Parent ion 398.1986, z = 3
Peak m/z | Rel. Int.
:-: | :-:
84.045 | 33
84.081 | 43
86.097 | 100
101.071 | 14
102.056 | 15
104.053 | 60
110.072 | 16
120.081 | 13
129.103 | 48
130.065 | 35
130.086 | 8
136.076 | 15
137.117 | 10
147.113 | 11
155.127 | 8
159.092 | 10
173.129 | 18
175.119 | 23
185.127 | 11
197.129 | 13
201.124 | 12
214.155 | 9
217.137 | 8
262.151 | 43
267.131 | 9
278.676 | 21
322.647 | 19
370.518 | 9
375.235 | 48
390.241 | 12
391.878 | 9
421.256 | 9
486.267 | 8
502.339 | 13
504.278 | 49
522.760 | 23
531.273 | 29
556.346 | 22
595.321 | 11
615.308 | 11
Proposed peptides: {"MKDWQEISR": 0.99}
Modified residues: none
Theoretical neutral mass: 1191.5706 Da
Intensity explained: 61%
Cleavages seen: 5 of 8
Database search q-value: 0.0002
Protein match: CDK5RAP3 protein homolog (CG30291, Q95SK3)
Residues: 93-101
Protein's organism: Drosophila melanogaster
Measured neutral mass: 1191.574 Da
Stretches of unproven order: K2-Q5
Fragment matches: 84.045 E-H2O immonium | 84.081 K-NH3 immonium | 86.097 L/I immonium | 101.071 Q immonium | 102.056 E immonium | 104.053 M immonium | 159.092 W immonium | 173.129 internal-IS-CO | 175.119 y1 | 201.124 internal-IS | 262.151 y2 | 375.235 y3 | 486.267 y4-H2O | 504.278 y4 | 522.760 y8-NH3++ | 531.273 y8++ | 615.308 y5-NH3

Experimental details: Sample source (organism): Drosophila melanogaster. Sample conditions: strain: S2R+; material: cells; silac mix: Hakai knockdown (heavy) vs lacZ control knockdown (light), forward. Enzyme: trypsin. Acquisition: HCD on Q Exactive Plus.